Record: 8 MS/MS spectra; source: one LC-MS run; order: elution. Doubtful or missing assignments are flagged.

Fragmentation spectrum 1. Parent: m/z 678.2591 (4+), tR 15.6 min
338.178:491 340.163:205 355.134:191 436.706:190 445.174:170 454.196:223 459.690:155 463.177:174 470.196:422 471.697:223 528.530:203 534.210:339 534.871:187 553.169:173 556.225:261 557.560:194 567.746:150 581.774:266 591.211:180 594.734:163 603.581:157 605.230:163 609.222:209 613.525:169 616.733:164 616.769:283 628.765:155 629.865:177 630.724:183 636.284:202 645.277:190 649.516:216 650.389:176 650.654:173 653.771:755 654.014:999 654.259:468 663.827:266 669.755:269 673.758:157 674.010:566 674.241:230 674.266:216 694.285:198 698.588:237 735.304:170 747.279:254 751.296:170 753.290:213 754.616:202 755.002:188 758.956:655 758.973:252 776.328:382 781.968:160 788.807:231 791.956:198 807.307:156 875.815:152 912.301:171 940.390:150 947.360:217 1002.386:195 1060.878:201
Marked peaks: [(338.178, "y(2)"), (776.328, "y(6)"), (470.196, "y(7)++"), (556.225, "y(9)++"), (807.307, "y(13)++"), (557.560, "y(14)+++"), (553.169, "b(4)"), (355.134, "b(5)++"), (463.177, "b(7)++"), (630.724, "b(10)++"), (591.211, "b(15)+++"), (1060.878, "b(18)++"), (753.290, "b(19)+++"), (605.230, "y(10)-NH3++"), (471.697, "b(8)-H3PO4++"), (751.296, "b(13)-H3PO4++"), (947.360, "b(17)-H3PO4++"), (653.771, "precursor-H3PO4++++"), (673.758, "precursor-H2O++++"), (674.010, "precursor-NH3++++"), (674.266, "precursor-NH3++++ iso1")]
Candidate: RNS[Phospho]DRSEDGYHSDGDYGEHDYR [65%]; or RNSDRS[Phospho]EDGYHSDGDYGEHDYR [25%]; or RNSDRSEDGY[Phospho]HSDGDYGEHDYR [5%]

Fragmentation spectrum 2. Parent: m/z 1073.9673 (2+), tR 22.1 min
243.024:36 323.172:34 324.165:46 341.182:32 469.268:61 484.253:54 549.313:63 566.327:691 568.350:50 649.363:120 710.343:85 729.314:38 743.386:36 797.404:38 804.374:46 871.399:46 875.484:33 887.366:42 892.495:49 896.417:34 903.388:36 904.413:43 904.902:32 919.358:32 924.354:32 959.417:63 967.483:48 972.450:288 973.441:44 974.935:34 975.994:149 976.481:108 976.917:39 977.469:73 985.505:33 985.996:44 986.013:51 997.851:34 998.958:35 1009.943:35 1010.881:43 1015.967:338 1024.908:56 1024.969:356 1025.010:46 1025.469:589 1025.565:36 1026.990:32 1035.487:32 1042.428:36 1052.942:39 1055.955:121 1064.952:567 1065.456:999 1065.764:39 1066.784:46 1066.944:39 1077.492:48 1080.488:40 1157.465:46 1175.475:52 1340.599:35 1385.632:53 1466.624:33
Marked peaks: [(469.268, "y(4)"), (566.327, "y(5)"), (804.374, "y(7)"), (972.450, "y(9)"), (484.253, "b(4)"), (710.343, "b(6)"), (1175.475, "b(11)"), (549.313, "y(5)-NH3"), (649.363, "y(6)-H3PO4"), (1077.492, "b(11)-H3PO4"), (1157.465, "b(11)-H2O"), (903.388, "b(18)-H3PO4++"), (1024.969, "precursor-H3PO4++"), (1064.952, "precursor-H2O++"), (1065.456, "precursor-NH3++"), (323.172, "int(PPQ)"), (1025.469, "precursor-H3PO4++ iso1")]
Candidate: ETPRPEGGS[Phospho]PSPAGT[Phospho]PPQPK [70%]; or ETPRPEGGSPS[Phospho]PAGT[Phospho]PPQPK [20%]

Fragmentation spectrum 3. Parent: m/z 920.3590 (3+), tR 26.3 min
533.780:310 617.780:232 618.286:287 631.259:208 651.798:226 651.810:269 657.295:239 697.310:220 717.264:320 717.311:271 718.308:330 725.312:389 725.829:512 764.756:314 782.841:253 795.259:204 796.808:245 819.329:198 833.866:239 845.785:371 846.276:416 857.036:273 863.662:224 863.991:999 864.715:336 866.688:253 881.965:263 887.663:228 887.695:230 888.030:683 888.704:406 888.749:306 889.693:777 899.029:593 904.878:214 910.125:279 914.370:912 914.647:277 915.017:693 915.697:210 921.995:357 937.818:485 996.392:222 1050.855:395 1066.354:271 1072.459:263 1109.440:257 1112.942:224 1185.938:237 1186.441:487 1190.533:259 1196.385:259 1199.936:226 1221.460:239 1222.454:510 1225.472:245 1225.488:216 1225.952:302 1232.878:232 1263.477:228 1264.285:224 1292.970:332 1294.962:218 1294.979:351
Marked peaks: [(1066.354, "y(8)"), (937.818, "y(15)++"), (1050.855, "y(17)++"), (1185.938, "y(20)++"), (1221.460, "y(21)++"), (1294.979, "y(22)++"), (725.312, "b(14)++"), (782.841, "b(15)++"), (904.878, "b(17)++"), (651.798, "b(13)-H2O++"), (887.695, "precursor-H3PO4+++"), (914.370, "precursor-H2O+++"), (888.030, "precursor-H3PO4+++ iso1"), (1186.441, "y(20)++ iso1")]
Candidate: GLM[Oxidation]AGGRPEGQYSEDEDTDTDEY[Phospho]K [65%]; or GLM[Oxidation]AGGRPEGQYSEDEDT[Phospho]DTDEYK [10%]; or GLM[Oxidation]AGGRPEGQYSEDEDTDT[Phospho]DEYK [5%]; or GLM[Oxidation]AGGRPEGQY[Phospho]SEDEDTDTDEYK [5%]

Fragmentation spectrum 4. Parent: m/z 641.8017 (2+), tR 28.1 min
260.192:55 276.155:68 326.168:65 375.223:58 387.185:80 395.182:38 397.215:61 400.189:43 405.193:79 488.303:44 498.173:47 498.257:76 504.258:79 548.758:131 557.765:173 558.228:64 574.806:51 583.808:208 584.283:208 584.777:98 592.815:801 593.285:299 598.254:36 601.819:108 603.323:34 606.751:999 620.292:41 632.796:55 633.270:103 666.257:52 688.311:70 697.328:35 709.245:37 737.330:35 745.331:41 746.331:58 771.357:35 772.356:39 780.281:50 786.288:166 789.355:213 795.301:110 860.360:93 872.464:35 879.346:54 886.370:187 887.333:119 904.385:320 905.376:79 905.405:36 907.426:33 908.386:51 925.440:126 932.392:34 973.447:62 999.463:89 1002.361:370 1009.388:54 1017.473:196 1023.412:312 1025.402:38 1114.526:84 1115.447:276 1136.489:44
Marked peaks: [(260.192, "y(2)"), (375.223, "y(3)"), (488.303, "y(4)"), (872.464, "y(8)"), (498.173, "b(4)"), (666.257, "b(6)"), (795.301, "b(7)"), (908.386, "b(8)"), (1023.412, "b(9)"), (1136.489, "b(10)"), (400.189, "b(4)-H3PO4"), (697.328, "b(7)-H3PO4"), (925.440, "b(9)-H3PO4"), (592.815, "precursor-H3PO4++"), (632.796, "precursor-H2O++")]
Candidate: RSS[Phospho]SPAELDLK [35%]; or RSSS[Phospho]PAELDLK [30%]; or RS[Phospho]SSPAELDLK [30%]

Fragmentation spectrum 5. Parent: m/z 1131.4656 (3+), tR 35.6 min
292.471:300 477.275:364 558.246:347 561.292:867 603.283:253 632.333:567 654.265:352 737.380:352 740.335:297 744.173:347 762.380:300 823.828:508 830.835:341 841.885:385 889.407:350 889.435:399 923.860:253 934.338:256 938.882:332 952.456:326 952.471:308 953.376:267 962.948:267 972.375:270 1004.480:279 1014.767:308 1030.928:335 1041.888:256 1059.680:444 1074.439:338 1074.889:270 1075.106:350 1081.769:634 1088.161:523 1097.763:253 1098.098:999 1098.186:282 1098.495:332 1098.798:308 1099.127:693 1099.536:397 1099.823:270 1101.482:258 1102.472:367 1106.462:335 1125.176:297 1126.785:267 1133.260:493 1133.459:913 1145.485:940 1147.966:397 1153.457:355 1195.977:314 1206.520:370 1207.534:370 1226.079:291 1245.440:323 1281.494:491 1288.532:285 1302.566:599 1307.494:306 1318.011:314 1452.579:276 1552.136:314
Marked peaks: [(561.292, "y(5)"), (632.333, "y(6)"), (889.435, "y(9)"), (938.882, "y(17)++"), (558.246, "y(11)-NH3++"), (1307.494, "b(24)-H2O++"), (1098.798, "precursor-H3PO4+++"), (1099.127, "precursor-H3PO4+++ iso1")]
Candidate: T[Phospho]AMSTPHVAEPAENEQDEQDENGAEASADLR [25%]; or TAMST[Phospho]PHVAEPAENEQDEQDENGAEASADLR [20%]; or TAMS[Phospho]TPHVAEPAENEQDEQDENGAEASADLR [15%]

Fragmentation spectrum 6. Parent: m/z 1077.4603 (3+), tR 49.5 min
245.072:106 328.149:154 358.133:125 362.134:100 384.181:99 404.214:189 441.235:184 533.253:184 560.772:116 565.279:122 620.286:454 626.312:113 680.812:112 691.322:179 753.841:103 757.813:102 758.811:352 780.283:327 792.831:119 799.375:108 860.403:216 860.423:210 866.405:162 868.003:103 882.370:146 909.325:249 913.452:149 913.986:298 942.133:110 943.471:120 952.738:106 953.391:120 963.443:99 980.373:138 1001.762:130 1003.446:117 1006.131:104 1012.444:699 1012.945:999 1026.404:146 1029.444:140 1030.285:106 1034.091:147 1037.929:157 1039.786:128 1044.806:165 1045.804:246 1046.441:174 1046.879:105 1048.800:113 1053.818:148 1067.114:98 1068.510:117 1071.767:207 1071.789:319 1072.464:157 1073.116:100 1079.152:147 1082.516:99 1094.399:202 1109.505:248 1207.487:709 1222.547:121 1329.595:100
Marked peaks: [(404.214, "y(4)"), (533.253, "y(5)"), (620.286, "y(6)"), (691.322, "y(7)"), (1026.404, "y(10)"), (1012.444, "y(19)++"), (780.283, "b(7)"), (909.325, "b(8)"), (980.373, "b(9)"), (1094.399, "b(10)"), (1207.487, "b(11)"), (963.443, "y(19)-H3PO4++"), (1003.446, "y(19)-H2O++"), (882.370, "b(9)-H3PO4"), (1109.505, "b(11)-H3PO4"), (1044.806, "precursor-H3PO4+++"), (1071.789, "precursor-NH3+++"), (328.149, "int(PTE)"), (358.133, "int(QDN)"), (441.235, "int(LPTE)"), (1012.945, "y(19)++ iso1")]
Candidate: VEGS[Phospho]PTEEANLPTELQDNSLS[Phospho]PAASEAGEK [80%]; or VEGSPT[Phospho]EEANLPTELQDNSLS[Phospho]PAASEAGEK [5%]

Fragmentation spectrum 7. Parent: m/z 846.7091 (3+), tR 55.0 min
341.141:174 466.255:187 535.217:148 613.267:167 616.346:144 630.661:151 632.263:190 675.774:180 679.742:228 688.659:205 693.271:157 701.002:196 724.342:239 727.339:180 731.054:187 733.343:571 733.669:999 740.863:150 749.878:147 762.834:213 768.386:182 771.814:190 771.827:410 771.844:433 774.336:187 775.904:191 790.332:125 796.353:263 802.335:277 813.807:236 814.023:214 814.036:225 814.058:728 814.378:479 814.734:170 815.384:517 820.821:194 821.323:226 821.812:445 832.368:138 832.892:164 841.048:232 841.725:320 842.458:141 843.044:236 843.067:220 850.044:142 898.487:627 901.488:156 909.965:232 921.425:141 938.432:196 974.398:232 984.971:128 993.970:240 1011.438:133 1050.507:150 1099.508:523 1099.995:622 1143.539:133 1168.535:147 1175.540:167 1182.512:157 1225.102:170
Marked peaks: [(898.487, "y(8)"), (909.965, "y(16)++"), (1099.508, "y(19)++"), (341.141, "b(4)"), (820.821, "b(15)++"), (1182.512, "b(22)++"), (1050.507, "y(19)-H3PO4++"), (1143.539, "y(21)-H3PO4++"), (535.217, "b(6)-H2O"), (771.827, "b(15)-H3PO4++"), (814.058, "precursor-H3PO4+++"), (841.048, "precursor-NH3+++"), (821.323, "b(15)++ iso1")]
Candidate: GPGEPDS[Phospho]PTPLHPPT[Phospho]PPILSTDR [35%]; or GPGEPDS[Phospho]PT[Phospho]PLHPPTPPILSTDR [20%]

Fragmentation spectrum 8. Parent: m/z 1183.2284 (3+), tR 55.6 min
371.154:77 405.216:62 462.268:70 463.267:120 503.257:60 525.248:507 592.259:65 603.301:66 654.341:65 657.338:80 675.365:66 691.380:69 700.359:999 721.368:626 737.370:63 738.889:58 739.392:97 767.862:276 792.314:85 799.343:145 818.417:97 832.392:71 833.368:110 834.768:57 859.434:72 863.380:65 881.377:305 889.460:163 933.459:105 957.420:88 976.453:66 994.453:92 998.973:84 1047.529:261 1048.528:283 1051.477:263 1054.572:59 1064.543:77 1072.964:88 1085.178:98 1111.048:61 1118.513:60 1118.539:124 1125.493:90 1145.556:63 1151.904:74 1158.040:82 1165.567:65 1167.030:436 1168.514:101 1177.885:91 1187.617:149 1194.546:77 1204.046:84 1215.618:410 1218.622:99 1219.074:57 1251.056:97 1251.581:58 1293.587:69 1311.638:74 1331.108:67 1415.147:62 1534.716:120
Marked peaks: [(405.216, "y(3)"), (603.301, "y(5)"), (700.359, "y(6)"), (881.377, "y(7)"), (994.453, "y(8)"), (1051.477, "y(9)"), (1534.716, "y(14)"), (767.862, "y(14)++"), (833.368, "y(15)++"), (957.420, "y(17)++"), (1118.513, "y(21)++"), (1167.030, "y(22)++"), (1251.056, "y(24)++"), (525.248, "b(6)"), (721.368, "b(8)"), (818.417, "b(9)"), (889.460, "b(10)"), (1047.529, "b(12)"), (1215.618, "b(14)"), (863.380, "y(7)-H2O"), (976.453, "y(8)-H2O"), (1158.040, "y(22)-H2O++"), (1219.074, "y(24)-CH4SO++"), (1187.617, "a(14)"), (371.154, "int(PDGT)"), (462.268, "int(PPAPV)"), (1048.528, "b(12) iso1")]
Candidate: GAMPPAPVPAGTPAPPGPATM[Oxidation]MPDGTLGLT[Phospho]PPTTER [50%]; or GAMPPAPVPAGTPAPPGPATMM[Oxidation]PDGTLGLT[Phospho]PPTTER [35%]

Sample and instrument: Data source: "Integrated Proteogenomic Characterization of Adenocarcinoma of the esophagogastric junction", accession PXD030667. Species: Homo sapiens. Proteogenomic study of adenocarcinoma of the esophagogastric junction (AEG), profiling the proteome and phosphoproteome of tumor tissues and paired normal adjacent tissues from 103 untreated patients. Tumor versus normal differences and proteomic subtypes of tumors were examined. Protease used: trypsin. Instrument = autoflex.